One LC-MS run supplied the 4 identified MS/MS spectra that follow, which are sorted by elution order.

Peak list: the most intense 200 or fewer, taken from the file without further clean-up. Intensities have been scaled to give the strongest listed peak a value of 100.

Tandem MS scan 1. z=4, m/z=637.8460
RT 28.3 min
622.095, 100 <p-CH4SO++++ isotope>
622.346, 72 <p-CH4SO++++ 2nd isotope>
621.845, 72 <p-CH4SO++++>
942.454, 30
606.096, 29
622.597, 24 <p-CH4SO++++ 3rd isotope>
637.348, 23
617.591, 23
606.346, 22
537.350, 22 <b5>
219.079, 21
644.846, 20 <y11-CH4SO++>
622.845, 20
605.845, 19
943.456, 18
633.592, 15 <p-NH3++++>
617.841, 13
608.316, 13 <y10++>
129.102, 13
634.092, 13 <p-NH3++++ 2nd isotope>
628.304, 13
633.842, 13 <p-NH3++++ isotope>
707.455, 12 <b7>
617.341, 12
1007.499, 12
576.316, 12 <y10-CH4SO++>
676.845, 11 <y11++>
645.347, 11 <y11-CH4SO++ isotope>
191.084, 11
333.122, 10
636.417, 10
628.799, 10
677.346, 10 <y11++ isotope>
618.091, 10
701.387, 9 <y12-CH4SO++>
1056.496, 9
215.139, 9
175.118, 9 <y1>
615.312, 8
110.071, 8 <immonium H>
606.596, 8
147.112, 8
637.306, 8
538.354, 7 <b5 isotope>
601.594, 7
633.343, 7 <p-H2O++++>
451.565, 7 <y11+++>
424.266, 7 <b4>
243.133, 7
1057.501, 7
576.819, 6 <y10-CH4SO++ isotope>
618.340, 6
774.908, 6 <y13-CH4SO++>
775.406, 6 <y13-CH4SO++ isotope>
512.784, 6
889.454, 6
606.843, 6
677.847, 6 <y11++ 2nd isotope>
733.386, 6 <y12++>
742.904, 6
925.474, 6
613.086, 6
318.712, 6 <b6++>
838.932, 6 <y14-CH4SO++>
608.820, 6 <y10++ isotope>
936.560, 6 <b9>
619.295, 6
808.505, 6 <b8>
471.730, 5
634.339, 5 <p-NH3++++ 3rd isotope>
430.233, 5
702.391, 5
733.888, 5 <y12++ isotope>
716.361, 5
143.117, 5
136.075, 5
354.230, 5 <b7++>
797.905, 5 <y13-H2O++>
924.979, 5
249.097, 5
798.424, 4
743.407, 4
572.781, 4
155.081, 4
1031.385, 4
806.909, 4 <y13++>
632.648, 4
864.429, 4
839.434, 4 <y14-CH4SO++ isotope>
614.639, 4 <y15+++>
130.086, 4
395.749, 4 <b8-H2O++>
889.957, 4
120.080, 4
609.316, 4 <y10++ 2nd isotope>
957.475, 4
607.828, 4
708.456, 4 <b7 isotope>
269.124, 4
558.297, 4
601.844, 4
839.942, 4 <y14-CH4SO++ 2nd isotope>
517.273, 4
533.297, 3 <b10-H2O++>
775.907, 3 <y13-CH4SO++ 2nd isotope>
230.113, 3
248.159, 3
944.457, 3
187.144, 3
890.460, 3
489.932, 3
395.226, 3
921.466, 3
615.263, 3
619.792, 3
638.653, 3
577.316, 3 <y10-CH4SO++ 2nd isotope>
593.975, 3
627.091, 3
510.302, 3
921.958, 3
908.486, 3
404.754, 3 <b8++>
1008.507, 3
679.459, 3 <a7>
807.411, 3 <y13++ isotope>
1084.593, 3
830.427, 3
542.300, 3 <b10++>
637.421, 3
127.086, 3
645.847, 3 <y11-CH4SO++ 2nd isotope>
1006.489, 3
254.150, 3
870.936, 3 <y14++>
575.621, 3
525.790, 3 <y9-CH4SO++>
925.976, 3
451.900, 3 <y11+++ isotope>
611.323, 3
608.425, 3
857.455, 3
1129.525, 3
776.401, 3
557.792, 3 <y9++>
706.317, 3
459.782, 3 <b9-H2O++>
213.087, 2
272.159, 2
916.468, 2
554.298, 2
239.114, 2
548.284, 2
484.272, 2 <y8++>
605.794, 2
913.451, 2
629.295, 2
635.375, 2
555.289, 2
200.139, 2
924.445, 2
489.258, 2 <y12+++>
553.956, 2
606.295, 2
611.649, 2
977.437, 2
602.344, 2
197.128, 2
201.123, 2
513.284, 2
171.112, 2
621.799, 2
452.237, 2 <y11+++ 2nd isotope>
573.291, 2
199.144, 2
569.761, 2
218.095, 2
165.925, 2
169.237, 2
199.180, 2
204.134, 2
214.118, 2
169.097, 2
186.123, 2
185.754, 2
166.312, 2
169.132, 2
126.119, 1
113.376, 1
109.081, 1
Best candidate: RAPVIVATQM(ox)LHTM(ox)INNPRPTR
ID confidence: 90%
Close rivals: n/a
Modified residues: oxidation on M10 and oxidation on M14
Calculated monoisotopic mass: 2547.3526 Da
Precursor neutral mass: 2547.355 Da
Apparently also in the isolation window: M(ox)ANPETGYFTK (2+, m/z 637.79): y1 147.112, b2 219.079, y2 248.159, b3 333.122, y3 395.226, y5 615.312, y6 716.361, y8 942.454, y9 1056.496

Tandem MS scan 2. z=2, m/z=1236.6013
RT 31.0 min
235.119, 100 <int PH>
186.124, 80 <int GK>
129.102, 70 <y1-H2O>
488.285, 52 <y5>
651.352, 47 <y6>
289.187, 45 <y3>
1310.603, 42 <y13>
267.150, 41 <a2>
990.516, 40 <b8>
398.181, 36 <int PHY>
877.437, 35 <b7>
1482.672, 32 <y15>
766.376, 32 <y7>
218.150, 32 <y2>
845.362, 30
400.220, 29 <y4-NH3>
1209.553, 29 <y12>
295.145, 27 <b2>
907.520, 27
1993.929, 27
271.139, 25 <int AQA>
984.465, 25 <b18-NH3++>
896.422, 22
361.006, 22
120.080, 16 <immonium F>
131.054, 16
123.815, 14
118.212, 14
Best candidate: FFGKPHYLTATGGNNTDYAQAAK
ID confidence: 90%
Close rivals: n/a
Modified residues: none
Calculated monoisotopic mass: 2471.1870 Da
Source protein: Uncharacterized protein (CTI18_03575, A0A2G8IAC2)
Precursor neutral mass: 2471.188 Da

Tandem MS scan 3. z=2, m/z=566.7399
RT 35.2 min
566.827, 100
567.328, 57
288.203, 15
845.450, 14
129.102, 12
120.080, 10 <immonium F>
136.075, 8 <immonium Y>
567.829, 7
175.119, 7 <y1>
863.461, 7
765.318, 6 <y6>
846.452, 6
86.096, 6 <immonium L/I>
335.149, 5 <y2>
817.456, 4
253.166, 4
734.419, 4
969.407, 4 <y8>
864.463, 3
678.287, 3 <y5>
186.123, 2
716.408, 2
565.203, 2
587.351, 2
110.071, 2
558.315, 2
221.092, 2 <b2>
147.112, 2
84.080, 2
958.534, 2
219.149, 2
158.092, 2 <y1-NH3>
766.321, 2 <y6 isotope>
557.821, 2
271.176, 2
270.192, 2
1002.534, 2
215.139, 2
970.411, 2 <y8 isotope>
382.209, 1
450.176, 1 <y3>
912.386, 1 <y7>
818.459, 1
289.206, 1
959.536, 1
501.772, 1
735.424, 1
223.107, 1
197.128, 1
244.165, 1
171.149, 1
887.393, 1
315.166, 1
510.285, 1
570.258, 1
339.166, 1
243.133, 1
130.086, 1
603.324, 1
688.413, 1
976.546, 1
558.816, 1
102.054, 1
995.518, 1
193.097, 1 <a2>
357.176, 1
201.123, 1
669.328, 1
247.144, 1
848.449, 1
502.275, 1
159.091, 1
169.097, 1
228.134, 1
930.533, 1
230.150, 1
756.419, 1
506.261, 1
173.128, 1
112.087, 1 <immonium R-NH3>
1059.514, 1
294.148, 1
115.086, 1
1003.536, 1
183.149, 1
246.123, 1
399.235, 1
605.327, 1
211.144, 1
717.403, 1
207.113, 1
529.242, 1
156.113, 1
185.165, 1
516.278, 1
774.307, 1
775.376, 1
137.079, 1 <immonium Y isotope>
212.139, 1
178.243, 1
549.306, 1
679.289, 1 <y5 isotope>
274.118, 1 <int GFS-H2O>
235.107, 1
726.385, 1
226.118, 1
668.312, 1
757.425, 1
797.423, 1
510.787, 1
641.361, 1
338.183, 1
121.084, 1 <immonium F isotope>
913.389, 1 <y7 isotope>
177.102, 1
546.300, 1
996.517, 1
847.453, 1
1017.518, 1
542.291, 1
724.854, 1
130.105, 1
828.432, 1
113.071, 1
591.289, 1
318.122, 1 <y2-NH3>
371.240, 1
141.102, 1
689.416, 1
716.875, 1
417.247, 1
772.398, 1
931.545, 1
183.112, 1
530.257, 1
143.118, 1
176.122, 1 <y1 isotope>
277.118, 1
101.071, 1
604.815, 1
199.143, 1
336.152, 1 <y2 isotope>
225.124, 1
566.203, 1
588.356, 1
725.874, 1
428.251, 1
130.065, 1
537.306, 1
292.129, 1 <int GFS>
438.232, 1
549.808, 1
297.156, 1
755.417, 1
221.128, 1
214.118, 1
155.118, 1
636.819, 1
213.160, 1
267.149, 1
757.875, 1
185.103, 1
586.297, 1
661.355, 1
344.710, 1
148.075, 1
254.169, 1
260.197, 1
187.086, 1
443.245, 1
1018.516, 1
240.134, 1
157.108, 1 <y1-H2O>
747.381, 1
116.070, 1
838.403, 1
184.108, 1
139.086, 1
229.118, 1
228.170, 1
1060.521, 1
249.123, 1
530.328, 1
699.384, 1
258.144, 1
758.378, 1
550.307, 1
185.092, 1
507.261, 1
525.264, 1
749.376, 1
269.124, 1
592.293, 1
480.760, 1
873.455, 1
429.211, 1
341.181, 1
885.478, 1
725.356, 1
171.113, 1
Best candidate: YGFSLDDC(cam)R
ID confidence: 99%
Close rivals: n/a
Modified residues: carbamidomethylation on C8
Calculated monoisotopic mass: 1131.4655 Da
Precursor neutral mass: 1131.465 Da
Apparently also in the isolation window: LREFGLELR (2+, m/z 566.83): b2 270.192, y2 288.203, b3 399.235, y3 417.247, y4 530.328, b4 546.300, y5 587.351, b5 603.324, b6 716.408, y6 734.419, b7 845.450, y7 863.461, b8 958.534

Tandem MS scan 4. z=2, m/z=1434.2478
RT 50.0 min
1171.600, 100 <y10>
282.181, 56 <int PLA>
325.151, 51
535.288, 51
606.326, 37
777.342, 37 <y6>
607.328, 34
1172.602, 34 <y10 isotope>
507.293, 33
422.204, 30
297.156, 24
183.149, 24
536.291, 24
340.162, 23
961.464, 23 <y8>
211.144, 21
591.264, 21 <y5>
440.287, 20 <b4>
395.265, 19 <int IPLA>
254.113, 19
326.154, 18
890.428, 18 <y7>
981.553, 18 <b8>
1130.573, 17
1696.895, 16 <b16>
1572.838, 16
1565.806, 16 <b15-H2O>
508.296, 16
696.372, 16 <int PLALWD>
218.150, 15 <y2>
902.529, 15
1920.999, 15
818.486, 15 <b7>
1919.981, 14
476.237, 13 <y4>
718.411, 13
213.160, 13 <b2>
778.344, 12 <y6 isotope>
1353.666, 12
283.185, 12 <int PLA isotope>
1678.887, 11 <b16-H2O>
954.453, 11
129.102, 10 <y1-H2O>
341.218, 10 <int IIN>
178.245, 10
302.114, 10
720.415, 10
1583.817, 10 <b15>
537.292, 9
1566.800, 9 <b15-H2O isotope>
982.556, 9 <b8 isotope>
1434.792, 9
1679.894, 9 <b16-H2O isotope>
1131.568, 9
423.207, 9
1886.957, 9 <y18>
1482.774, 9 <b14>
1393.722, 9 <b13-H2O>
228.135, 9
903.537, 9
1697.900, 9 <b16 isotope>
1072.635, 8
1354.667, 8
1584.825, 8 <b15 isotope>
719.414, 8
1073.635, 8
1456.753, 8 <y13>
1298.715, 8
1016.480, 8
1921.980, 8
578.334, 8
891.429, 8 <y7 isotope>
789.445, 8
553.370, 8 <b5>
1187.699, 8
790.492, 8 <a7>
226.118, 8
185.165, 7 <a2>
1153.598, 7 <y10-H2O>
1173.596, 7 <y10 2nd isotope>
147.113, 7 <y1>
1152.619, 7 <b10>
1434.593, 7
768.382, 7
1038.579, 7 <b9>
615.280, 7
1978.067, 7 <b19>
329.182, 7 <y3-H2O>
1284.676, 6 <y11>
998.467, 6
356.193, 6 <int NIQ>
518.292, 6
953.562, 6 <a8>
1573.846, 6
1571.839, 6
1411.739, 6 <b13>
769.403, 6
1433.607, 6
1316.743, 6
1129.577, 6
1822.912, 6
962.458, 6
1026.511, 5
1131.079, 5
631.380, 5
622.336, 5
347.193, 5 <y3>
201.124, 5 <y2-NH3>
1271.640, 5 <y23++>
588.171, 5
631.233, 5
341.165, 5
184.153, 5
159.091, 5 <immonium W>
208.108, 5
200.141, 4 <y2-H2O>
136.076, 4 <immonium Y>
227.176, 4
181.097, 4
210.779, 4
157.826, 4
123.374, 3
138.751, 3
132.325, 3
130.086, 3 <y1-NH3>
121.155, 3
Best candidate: VIINIQHYGNTSAATIPLALWDEEAK
ID confidence: 99%
Close rivals: n/a
Modified residues: none
Calculated monoisotopic mass: 2866.4865 Da
Source protein: Beta-ketoacyl-[acyl-carrier-protein] synthase III (fabH, A0A2A6EH02)
Precursor neutral mass: 2866.481 Da

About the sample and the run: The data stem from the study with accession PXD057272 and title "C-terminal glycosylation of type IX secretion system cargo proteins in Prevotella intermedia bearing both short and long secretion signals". The sample was obtained from Prevotella intermedia ATCC 25611 = DSM 20706. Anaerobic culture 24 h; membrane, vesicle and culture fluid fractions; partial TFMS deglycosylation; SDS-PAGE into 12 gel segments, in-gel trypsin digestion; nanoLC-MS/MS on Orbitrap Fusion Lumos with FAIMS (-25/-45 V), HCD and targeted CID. Sample conditions: strain: ATCC 25611; medium: brain-heart infusion and tryptic soy broth with hemin, vitamin K and cysteine; time: 24 h growth. Enzymatic digestion was performed using trypsin. The spectra were recorded on Orbitrap Fusion Lumos.